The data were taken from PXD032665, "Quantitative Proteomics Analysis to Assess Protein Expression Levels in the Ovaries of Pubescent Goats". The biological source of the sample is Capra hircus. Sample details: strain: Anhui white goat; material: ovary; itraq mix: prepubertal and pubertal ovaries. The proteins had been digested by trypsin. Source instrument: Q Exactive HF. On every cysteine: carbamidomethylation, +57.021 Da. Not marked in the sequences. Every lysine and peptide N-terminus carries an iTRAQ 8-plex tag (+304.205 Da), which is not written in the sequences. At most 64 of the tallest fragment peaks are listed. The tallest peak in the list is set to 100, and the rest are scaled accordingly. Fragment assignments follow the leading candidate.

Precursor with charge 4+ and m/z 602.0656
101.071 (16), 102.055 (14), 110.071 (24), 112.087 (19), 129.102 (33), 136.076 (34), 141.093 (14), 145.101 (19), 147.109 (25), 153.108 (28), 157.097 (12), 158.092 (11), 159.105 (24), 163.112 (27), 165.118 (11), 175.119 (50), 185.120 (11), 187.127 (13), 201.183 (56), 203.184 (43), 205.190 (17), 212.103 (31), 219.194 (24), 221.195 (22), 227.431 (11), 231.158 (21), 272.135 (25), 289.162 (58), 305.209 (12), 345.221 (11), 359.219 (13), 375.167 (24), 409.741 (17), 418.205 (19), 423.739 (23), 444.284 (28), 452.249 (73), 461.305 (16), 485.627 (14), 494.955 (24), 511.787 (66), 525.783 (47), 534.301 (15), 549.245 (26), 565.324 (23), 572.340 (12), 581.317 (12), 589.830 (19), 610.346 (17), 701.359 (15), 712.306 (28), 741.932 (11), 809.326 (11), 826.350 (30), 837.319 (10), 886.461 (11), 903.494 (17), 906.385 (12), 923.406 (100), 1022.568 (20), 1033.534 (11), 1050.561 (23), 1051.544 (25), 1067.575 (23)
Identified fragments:
175.119  y1 +R
289.162  y2 +N
418.205  y3 +E
549.245  y4 +M
712.306  y5 +Y
826.350  y6 +N
923.406  y7 +P
231.158  b1++ +R
359.219  b3++ +QQ
423.739  b4++ +E
903.494  b5 +G
452.249  b5++
1050.561  b6 +F
525.783  b6++
741.932  b7++ +K
494.955  b7+++
565.324  b9+++ +PN
158.092  y1-NH3
272.135  y2-NH3
809.326  y6-NH3
906.385  y7-NH3
572.340  b2-NH3
886.461  b5-NH3
1033.534  b6-NH3
1022.568  a6
212.103  PN internal
375.167  PNY internal
101.071  immonium Q
102.055  immonium E
112.087  immonium R-NH3
136.076  immonium Y
Best candidate: RQQEGFKPNYMENR [very strong]
Mods: only the fixed ones | Formula: C90[13C]14H165N31[15N]2O30S | Precursor mass error: -8.2 ppm | Cleavages seen: 12 of 13 | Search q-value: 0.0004